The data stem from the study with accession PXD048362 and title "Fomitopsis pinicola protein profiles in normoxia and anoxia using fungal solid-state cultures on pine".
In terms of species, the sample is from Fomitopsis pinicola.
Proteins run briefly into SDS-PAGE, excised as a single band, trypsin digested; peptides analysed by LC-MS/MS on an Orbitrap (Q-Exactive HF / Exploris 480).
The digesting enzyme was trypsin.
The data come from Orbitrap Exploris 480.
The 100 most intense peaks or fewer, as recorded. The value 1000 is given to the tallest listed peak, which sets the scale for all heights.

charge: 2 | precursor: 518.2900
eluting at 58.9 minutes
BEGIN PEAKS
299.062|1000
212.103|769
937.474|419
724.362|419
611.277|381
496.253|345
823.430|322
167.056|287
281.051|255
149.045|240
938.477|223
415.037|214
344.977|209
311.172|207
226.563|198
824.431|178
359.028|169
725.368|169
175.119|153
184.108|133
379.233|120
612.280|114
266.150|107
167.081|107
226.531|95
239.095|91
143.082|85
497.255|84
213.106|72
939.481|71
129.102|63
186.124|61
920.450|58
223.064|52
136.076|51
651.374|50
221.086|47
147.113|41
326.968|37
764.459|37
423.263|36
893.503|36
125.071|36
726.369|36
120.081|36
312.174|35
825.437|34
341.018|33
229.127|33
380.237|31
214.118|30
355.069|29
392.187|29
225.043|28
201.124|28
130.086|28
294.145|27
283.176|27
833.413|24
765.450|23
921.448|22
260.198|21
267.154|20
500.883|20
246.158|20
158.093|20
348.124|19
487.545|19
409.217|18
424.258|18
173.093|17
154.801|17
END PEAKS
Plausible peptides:
1. AAELDIYLK [high, 90%]
PTMs: none; Precursor error: +0.6 ppm; Bonds covered: 6 of 8; From protein: amidase (FOMPIDRAFT_1113035, S8EMD2); Position in protein: 107-115; Stretches of unproven order: D5-I6
Identified fragments: 125.071 is b2-H2O; 129.102 is y1-H2O; 130.086 is y1-NH3; 136.076 is Imm-Y; 143.082 is b2; 147.113 is y1; 260.198 is y2; 423.263 is y3; 651.374 is y5; 764.459 is y6; 893.503 is y7